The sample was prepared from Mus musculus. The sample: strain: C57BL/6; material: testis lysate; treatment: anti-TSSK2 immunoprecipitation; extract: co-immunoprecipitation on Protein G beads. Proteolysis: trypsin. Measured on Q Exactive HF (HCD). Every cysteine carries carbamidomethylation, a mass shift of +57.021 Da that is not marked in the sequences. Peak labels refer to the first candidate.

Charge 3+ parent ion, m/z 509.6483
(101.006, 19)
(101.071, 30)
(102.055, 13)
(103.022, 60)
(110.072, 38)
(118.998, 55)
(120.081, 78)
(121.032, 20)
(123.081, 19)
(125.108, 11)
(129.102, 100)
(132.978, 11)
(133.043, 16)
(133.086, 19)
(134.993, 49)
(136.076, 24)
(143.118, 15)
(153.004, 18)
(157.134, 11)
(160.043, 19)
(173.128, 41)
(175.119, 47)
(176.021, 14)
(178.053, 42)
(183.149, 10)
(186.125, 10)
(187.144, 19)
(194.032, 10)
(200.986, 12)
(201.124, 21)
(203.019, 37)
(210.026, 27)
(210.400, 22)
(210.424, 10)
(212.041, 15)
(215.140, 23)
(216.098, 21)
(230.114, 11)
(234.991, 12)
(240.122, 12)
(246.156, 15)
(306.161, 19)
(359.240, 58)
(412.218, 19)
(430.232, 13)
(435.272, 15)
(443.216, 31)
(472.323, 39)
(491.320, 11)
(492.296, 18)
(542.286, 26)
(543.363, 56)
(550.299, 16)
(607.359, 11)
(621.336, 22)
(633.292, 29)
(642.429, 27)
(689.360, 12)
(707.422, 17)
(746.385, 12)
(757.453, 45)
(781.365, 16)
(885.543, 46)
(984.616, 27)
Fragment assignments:
* 175.119 = y1
* 246.156 = y2
* 359.240 = y3
* 472.323 = y4
* 543.363 = y5
* 642.429 = y6
* 757.453 = y7
* 885.543 = y8
* 984.616 = y9
* 707.422 = y13 2+
* 201.124 = b2
* 430.232 = b4
* 412.218 = b4-H2O
* 173.128 = a2
* 101.071 = imm Q
Peptide call: LSQTLVKDVAILAR
Probability correct: 0.99
PTMs: none
Share of listed intensity explained: 30%
Backbone bonds with an ion: 12 of 13
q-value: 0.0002
Source protein: Centrosomal protein of 170 kDa protein B (Cep170b, Q80U49)
Residues: 1314-1327
Precursor neutral mass: 1525.923 Da
Residues whose order the peaks leave open: Q3-T4